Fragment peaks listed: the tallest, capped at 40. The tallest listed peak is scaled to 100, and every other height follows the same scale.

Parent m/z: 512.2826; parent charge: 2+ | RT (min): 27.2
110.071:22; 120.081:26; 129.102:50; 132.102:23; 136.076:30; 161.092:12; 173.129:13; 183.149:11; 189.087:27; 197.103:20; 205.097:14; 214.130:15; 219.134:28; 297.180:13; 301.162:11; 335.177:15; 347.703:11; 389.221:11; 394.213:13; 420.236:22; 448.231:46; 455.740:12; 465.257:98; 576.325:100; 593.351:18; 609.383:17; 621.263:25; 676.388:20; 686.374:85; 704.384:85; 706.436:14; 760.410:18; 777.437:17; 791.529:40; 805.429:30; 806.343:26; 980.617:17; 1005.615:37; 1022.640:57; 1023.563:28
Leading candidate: GRSFKQTSL
Probability correct: 99%
Calculated monoisotopic mass: 1022.5509 Da
Precursor error: -0.2 ppm
Intensity explained: 52%
Protein: Focadhesin (FOCAD, Q5VW36)
Fragment ions: 120.081 -> imm F; 132.102 -> y1; 161.092 -> internal TS-CO; 189.087 -> internal TS; 197.103 -> b2-NH3; 214.130 -> b2; 219.134 -> y2; 301.162 -> b3; 394.213 -> b7-H2O(2+); 420.236 -> a4; 448.231 -> b4; 576.325 -> b5; 676.388 -> a6; 686.374 -> b6-H2O; 704.384 -> b6; 777.437 -> a7; 805.429 -> b7; 1023.563 -> precursor

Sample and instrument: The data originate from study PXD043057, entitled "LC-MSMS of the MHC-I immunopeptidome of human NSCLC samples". The sample is from Homo sapiens. The sample: material: lung tumor tissue; clinical group: non-small cell lung carcinoma; extract: MHC class I immunoprecipitation (W6/32), eluted peptides. Protease treatment was omitted before the peptides were measured. Instrument of acquisition: orbitrap.